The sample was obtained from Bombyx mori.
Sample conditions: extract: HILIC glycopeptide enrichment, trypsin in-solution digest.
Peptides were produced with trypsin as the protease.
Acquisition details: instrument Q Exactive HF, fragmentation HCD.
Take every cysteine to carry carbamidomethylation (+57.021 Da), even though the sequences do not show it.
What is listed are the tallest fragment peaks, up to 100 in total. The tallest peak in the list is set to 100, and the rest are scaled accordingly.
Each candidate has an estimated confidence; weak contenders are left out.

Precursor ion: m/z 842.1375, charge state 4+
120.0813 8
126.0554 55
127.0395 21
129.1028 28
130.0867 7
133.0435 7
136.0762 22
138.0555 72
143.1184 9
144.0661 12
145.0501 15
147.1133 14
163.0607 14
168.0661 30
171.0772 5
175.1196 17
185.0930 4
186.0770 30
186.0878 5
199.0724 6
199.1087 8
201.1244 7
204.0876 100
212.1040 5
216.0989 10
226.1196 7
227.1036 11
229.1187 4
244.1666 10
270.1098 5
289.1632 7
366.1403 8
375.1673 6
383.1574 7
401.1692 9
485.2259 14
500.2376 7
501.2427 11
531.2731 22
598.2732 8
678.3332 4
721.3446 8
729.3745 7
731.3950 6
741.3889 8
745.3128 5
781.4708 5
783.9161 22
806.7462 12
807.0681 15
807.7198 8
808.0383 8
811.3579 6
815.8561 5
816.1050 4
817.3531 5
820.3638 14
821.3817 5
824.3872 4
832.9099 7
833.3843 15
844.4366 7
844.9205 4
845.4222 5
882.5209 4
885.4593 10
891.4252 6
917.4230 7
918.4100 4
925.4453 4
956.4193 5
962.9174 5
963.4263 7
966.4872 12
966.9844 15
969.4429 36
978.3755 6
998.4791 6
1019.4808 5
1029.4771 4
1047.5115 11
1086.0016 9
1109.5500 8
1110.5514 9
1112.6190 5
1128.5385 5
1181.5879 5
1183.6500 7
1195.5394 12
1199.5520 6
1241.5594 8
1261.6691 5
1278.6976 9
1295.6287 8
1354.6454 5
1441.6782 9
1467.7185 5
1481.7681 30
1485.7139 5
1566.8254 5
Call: RPPYSQPGN[Deamidated]QDISPGGGSPYNPEPENQPDNR [80%]
Measured neutral mass: 3364.521 Da
Peak assignments: 136.0762 imm(Y); 175.1196 y1; 289.1632 y2; 485.2259 y8++; 501.2427 y4; 598.2732 y10++; 721.3446 b13++; 729.3745 b6; 820.3638 y14-NH3++; 969.4429 y8; 998.4791 b9; 1086.0016 b21++; 1195.5394 y10; 1241.5594 b11; 1354.6454 b12; 1441.6782 b13